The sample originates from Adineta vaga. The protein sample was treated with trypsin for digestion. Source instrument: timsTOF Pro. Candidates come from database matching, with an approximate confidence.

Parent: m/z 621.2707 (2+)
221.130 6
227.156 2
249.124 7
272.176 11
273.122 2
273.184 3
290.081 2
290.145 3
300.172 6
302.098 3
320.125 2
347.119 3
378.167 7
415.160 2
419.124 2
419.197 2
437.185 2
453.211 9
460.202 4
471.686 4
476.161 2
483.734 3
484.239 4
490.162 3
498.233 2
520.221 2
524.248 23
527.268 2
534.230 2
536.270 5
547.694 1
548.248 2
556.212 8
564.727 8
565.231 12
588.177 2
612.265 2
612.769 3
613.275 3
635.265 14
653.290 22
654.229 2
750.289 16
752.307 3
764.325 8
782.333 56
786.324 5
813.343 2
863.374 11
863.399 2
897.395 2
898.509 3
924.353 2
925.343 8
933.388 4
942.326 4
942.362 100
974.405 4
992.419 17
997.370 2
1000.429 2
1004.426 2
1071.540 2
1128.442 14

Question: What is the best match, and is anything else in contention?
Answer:
#1 IWC[Carbamidomethyl]EEAYDR	firm, 99%

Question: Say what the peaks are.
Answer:
272.176: a2
273.122: y2-NH3
290.081: int(C[Carbamidomethyl]E)
290.145: y2
300.172: b2
347.119: int(WC[Carbamidomethyl])
419.124: int(C[Carbamidomethyl]EE)
453.211: y3
460.202: b3
471.686: y7(2+)
476.161: int(WC[Carbamidomethyl]E)
490.162: int(C[Carbamidomethyl]EEA)
524.248: y4
556.212: y8-NH3(2+)
564.727: y8(2+)
612.265: precursor-H2O(2+)
653.290: y5
764.325: y6-H2O
782.333: y6
924.353: y7-H2O
925.343: y7-NH3
942.362: y7
1128.442: y8

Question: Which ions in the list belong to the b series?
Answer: b2 and b3.

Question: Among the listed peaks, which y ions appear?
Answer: y2, y3, y4, y5, y6, y7 and y8.

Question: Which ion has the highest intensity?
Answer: The annotation at m/z 942.362 is y7, which stands for the last 7 residues (CEEAYDR), charge 1+.